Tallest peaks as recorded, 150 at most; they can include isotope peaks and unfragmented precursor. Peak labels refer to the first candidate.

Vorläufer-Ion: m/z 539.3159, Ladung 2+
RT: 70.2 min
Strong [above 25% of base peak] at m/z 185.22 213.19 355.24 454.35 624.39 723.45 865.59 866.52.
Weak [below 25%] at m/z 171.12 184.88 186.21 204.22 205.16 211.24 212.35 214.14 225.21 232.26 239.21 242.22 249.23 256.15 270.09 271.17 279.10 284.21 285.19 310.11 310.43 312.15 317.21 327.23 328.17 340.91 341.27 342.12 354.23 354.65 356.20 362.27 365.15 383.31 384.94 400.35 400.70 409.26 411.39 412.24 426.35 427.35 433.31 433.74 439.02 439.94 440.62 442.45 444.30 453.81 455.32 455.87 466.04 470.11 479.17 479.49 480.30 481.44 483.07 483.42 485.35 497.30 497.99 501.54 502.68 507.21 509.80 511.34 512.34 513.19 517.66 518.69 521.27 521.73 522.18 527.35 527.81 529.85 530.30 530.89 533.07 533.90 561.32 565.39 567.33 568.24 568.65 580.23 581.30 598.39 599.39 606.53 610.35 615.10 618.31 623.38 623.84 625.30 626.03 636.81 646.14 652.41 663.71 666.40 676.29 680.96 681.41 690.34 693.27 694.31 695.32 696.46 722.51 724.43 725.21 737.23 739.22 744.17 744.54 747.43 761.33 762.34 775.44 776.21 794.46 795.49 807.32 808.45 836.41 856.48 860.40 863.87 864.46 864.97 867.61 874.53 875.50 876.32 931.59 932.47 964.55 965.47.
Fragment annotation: 204.22 = y2 +GK | 317.21 = y3 +L | 480.30 = y4 +Y | 567.33 = y5 +S | 624.39 = y6 +G | 723.45 = y7 +V | 794.46 = y8 +A | 865.59 = y9 +A | 433.31 = y9^2+ | 964.55 = y10 +V | 213.19 = b2 +LV | 284.21 = b3 +A | 355.24 = b4 +A | 454.35 = b5 +V | 511.34 = b6 +G | 598.39 = b7 +S | 761.33 = b8 +Y | 874.53 = b9 +L | 931.59 = b10 +G | 185.22 = a2 | 327.23 = a4 | 426.35 = a5 | 530.30 = parent-18^2+ | 356.20 = b4 M+1 | 455.32 = b5 M+1 | 512.34 = b6 M+1 | 568.24 = y5 M+1 | 599.39 = b7 M+1 | 625.30 = y6 M+1 | 724.43 = y7 M+1 | 762.34 = b8 M+1 | 795.49 = y8 M+1 | 866.52 = y9 M+1 | 875.50 = b9 M+1 | 965.47 = y10 M+1
Match: LVAAVGSYLGK
Est. probability: 0.99
Mods: none
Formula: C50H84N12O14
Theoretical neutral mass: 1076.6230 Da
Precursor mass error: -5.3 ppm
Intensity explained: 82%
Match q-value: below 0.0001
Protein match: Arginine biosynthesis bifunctional protein ArgJ, mitochondrial (AB1Y20_013120, A0AB34IKJ5)
Location: 370-380
Neutral mass: 1076.617 Da
Order taken from the database: none

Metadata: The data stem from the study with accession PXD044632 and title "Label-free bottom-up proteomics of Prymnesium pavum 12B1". The sample derives from Prymnesium parvum. Sample details: strain: 12B1; material: lyophilized cell pellet; extract: tryptic peptides (urea/SDS lysate). Digestion protease: trypsin. Data were collected with CID fragmentation on Orbitrap Fusion. Fragment masses are of low resolution, good to about 0.5 m/z.